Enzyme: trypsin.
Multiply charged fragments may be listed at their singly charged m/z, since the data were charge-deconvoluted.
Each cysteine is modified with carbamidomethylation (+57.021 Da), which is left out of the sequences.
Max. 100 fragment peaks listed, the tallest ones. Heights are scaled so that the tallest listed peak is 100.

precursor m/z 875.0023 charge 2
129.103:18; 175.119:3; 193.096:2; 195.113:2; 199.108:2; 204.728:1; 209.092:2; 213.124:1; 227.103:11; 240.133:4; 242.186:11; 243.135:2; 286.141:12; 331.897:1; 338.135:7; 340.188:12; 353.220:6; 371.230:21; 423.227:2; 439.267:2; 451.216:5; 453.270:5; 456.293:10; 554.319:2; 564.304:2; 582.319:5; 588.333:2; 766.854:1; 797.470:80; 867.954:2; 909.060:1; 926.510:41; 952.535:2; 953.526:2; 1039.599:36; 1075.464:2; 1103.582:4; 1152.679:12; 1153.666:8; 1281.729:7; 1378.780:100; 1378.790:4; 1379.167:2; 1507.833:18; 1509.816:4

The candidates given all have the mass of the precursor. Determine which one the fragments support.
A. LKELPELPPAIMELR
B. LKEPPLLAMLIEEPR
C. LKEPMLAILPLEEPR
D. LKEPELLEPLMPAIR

(D)
b and y ions with a match: 7 for A, 6 for B, 6 for C and 12 for D.

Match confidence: firm
Peaks accounted for: y(1) (175.119), y(4) (456.293), y(7) (797.470), y(8) (926.510), y(9) (1039.599), y(10) (1152.679), y(11) (1281.729), y(12) (1378.780), y(13) (1507.833), b(2) (242.186), b(3) (371.230), b(8) (952.535), y(4)-17 (439.267), b(3)-18 (353.220), internal-EP-28 (199.108), internal-EP-18 (209.092), internal-EP (227.103), internal-EL (243.135), internal-PEL (340.188), internal-PELL (453.270)